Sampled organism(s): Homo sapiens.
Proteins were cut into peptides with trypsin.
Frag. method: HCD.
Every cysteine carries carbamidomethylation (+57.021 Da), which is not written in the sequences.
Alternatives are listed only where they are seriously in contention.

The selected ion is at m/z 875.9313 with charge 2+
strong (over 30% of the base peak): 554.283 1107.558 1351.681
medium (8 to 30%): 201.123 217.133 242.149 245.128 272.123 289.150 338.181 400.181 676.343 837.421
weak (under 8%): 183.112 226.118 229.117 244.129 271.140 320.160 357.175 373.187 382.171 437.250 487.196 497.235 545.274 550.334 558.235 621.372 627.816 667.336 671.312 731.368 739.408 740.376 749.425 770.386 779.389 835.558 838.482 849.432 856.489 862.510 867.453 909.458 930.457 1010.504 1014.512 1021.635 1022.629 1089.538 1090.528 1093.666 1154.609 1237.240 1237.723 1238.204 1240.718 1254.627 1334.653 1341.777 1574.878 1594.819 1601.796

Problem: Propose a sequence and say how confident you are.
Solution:
1. (+43.01)-DLQPFPTCQALVYR: 0.99

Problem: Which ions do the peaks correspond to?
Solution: 1351.681: y11, 1107.558: y9, 554.283: y9^2, 272.123: b2, 242.149: int. LQ, 676.343: y11^2, 217.133: int. PF-CO, 245.128: int. PF, 338.181: y2, 400.181: b3, 1254.627: y10, 437.250: y3, 731.368: y12-H2O^2, 909.458: y7, 627.816: y10^2, 382.171: b3-H2O, 749.425: y6, 1010.504: y8, 244.129: a2, 226.118: int. QP, 550.334: y4, 497.235: b4, 621.372: y5, 373.187: int. QPF, 671.312: int. PTCQAL, 1334.653: y11-NH3, 558.235: int. PTCQA, 545.274: y9-H2O^2, 1090.528: y9-NH3, 1089.538: y9-H2O, 487.196: int. PTCQ, 740.376: y12^2, 667.336: y11-H2O^2

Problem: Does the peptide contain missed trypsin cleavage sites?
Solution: Zero.

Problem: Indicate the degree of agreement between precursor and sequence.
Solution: Error -1.6 ppm vs. calculated m/z 875.9327.

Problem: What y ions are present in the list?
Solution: y2, y3, y4, y5, y6, y7, y8, y9, y10, y11 and y12.